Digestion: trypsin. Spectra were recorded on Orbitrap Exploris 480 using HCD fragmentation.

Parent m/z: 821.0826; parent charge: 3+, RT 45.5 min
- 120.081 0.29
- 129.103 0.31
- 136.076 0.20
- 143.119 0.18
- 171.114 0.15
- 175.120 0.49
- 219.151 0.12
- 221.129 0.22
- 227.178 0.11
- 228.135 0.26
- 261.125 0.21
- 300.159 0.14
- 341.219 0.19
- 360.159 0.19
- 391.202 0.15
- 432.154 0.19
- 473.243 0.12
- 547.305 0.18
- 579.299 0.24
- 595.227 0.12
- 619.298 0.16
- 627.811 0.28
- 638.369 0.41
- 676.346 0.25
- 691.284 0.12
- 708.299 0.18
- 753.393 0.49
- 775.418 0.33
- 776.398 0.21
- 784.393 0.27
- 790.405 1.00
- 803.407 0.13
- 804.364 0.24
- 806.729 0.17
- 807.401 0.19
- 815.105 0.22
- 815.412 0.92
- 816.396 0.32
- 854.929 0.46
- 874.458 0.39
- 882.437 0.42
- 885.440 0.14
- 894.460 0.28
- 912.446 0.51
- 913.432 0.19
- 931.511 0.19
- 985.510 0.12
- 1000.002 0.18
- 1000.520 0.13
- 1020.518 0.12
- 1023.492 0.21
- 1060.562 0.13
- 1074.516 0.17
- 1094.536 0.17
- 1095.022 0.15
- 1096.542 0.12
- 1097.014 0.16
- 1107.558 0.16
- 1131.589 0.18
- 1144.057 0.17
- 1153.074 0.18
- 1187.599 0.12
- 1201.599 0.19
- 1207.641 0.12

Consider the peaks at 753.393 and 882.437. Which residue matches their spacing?
Spacing 129.044 -> glutamate (E), residue mass 129.043.

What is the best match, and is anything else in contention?
RLGPVDDETRDALEAMLSSMVR
How sure: 0.99

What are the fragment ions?
175.120 y1, 579.299 y5, 894.460 y8, 1023.492 y9, 1207.641 y11, 790.405 y14++, 854.929 y15++, 912.446 y16++, 1096.542 y20++, 1153.074 y21++, 638.369 b6, 753.393 b7, 882.437 b8, 627.811 b11++, 784.393 b14++, 885.440 b16++, 985.510 b18++, 1094.536 b20++, 1144.057 b21++, 619.298 b11-NH3++, 815.412 precursor-NH3+++, 300.159 int. DAL
Further peaks fit a co-eluting peptide: GIAPDFIPEKYVAEGVVEGMLAR (3+), giving 171.114 b2, 547.305 y5, 676.346 y6, 775.418 y7, 931.511 y9, 1131.589 y11